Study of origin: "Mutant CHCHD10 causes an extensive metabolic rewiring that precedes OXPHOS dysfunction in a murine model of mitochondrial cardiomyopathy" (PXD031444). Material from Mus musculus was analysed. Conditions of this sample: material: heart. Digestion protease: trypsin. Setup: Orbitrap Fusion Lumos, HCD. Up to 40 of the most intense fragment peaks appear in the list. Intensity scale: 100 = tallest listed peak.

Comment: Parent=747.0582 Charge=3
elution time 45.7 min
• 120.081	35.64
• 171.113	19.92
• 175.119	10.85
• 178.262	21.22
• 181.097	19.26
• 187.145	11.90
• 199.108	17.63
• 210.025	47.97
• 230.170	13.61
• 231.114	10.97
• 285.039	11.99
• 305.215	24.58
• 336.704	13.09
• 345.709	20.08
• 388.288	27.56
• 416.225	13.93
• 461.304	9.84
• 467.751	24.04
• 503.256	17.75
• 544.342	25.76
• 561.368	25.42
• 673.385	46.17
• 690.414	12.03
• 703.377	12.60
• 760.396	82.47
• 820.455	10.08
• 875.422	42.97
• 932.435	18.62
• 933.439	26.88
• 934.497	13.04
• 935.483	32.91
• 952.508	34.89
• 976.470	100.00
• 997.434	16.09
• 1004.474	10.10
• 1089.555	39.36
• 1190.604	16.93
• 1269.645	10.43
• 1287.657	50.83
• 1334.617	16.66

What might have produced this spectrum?
QK(tmtpro)EFDPTITDGSLSGPSR, 99%

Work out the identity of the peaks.
175.119 = y1 | 416.225 = y4 | 503.256 = y5 | 703.377 = y7 | 760.396 = y8 | 875.422 = y9 | 976.470 = y10 | 1089.555 = y11 | 1190.604 = y12 | 1287.657 = y13 | 561.368 = b2 | 690.414 = b3 | 345.709 = b3++ | 952.508 = b5 | 1269.645 = y13-H2O | 544.342 = b2-NH3 | 673.385 = b3-NH3 | 336.704 = b3-H2O++ | 820.455 = b4-NH3 | 934.497 = b5-H2O | 935.483 = b5-NH3 | 467.751 = b5-H2O++ | 171.113 = int. PT-CO | 181.097 = int. PT-H2O | 199.108 = int. PT | 120.081 = imm. F | 305.215 = cleaved tag

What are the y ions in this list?
y1, y4, y5, y7, y8, y9, y10, y11, y12 and y13.

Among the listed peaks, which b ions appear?
b2, b3 and b5.

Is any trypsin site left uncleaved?
1 missed: after K2.

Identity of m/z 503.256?
The peak at m/z 503.256 is the ion y5, which here means the last 5 residues (SGPSR), charge 1+.